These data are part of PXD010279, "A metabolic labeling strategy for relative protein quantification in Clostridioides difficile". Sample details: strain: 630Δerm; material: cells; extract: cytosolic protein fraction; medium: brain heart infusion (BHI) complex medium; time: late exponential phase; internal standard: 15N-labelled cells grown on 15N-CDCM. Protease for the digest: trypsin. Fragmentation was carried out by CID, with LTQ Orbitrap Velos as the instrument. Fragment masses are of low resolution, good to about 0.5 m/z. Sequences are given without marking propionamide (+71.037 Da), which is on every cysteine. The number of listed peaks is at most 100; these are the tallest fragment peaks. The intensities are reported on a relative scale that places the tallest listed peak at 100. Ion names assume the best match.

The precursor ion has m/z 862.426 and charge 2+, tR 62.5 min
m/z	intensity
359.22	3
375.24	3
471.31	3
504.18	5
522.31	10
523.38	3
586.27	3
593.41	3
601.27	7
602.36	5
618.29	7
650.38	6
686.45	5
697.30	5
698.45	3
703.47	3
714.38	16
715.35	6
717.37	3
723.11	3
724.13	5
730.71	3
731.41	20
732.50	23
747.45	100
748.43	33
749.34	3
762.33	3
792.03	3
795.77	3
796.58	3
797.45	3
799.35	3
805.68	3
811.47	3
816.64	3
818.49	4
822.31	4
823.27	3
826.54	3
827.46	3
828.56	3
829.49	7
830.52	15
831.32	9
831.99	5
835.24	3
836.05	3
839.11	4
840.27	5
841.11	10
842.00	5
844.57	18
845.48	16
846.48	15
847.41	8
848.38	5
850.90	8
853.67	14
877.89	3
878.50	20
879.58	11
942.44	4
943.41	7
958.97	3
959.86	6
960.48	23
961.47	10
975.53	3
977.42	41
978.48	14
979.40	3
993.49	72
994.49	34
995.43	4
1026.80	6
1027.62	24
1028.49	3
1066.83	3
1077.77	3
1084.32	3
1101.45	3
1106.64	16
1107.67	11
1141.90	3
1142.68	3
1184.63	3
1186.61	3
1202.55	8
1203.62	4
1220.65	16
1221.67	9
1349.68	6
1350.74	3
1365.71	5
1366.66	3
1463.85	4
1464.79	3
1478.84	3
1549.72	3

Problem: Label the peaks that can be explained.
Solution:
359.22	y(3)
522.31	y(4)
593.41	y(5)
650.38	y(6)
747.45	y(7)
878.50	y(8)
993.49	y(9)
1106.64	y(10)
1220.65	y(11)
1349.68	y(12)
732.50	y(13)²⁺
375.24	b(3)
618.29	b(5)
731.41	b(6)
846.48	b(7)
977.42	b(8)
1202.55	b(11)
1365.71	b(12)
1478.84	b(13)
1549.72	b(14)
975.53	y(9)-H2O
601.27	b(5)-NH3
714.38	b(6)-NH3
829.49	b(7)-NH3
960.48	b(8)-NH3
1184.63	b(11)-H2O
703.47	a(6)
818.49	a(7)
853.67	precursor-H2O²⁺
523.38	y(4) isotope
715.35	b(6)-NH3 isotope
748.43	y(7) isotope
847.41	b(7) isotope
879.58	y(8) isotope
961.47	b(8)-NH3 isotope
978.48	b(8) isotope
994.49	y(9) isotope
1107.67	y(10) isotope
1221.67	y(11) isotope
1350.74	y(12) isotope
1366.66	b(12) isotope

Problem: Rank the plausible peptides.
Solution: FINENIDMPGAYLAR [near certain]

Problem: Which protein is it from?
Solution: Aminotransferase (CD630_25150, Q182K1), residues 95 to 109.